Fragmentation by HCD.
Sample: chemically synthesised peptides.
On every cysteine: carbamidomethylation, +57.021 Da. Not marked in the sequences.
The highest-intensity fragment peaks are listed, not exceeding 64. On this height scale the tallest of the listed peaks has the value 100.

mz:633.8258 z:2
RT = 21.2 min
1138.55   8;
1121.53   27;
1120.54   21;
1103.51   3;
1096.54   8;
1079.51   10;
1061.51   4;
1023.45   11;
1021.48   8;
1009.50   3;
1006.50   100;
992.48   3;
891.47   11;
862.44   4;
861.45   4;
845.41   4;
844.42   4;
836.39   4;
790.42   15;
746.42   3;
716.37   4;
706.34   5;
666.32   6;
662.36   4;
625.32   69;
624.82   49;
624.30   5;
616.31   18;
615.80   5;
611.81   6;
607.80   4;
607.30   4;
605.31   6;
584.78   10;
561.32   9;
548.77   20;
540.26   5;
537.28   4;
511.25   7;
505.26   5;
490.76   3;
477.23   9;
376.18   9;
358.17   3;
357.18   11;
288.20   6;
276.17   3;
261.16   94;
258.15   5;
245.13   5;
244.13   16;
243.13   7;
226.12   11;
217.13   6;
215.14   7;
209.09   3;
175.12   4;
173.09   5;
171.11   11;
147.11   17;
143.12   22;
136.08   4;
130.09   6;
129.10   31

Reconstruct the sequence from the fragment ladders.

A neutral mass of 1265.637 Da follows from the precursor at m/z 633.8258 with charge 2+.

y ions read from the C-terminal end; the starting point is water plus a proton (19.018):
y1 147.11: +128.09 = K
y2 261.16: +114.05 = N
y3 376.18: +115.02 = D
y4 477.23: +101.05 = T
y6 706.34: +229.11 = a gap that fits Q + T (order open)
y7 862.44: +156.10 = R
y8 1009.50: +147.06 = F
y9 1096.54: +87.04 = S
Taking the last y ion from MH+ leaves 170.10 = a gap that fits A + V, or G + L/I (order open)

In the b series, reading runs from the N-terminus and begins at a proton (1.007):
b2 171.11: +170.10 = a gap that fits A + V, or G + L/I (order open)
b3 258.15: +87.04 = S
b5 561.32: +303.17 = a gap that fits F + R (order open)
b6 662.36: +101.04 = T
b7 790.42: +128.06 = Q
b8 891.47: +101.05 = T
b9 1006.50: +115.03 = D
b10 1120.54: +114.04 = N
Last b ion to MH+ minus water: 128.09 = K

From these steps alone: {170.10}SFRTQTDNK.

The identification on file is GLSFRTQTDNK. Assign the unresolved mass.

- GL: calculated 170.106, observed 170.10
Its calculated mass is 1265.636 Da, and the precursor gives 1265.637.

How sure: 99%
Peak annotations:
m/z 129.10: y1-H2O
m/z 130.09: y1-NH3
m/z 143.12: a2
m/z 147.11: y1
m/z 171.11: b2
m/z 244.13: y2-NH3
m/z 258.15: b3
m/z 261.16: y2
m/z 358.17: y3-H2O
m/z 376.18: y3
m/z 477.23: y4
m/z 505.26: y8(2+)
m/z 540.26: y9-NH3(2+)
m/z 548.77: y9(2+)
m/z 561.32: b5
m/z 624.82: parent-H2O(2+)
m/z 625.32: parent-NH3(2+)
m/z 662.36: b6
m/z 706.34: y6
m/z 790.42: b7
m/z 844.42: y7-H2O
m/z 845.41: y7-NH3
m/z 862.44: y7
m/z 891.47: b8
m/z 992.48: y8-NH3
m/z 1006.50: b9
m/z 1009.50: y8
m/z 1079.51: y9-NH3
m/z 1096.54: y9
m/z 1103.51: b10-NH3
m/z 1120.54: b10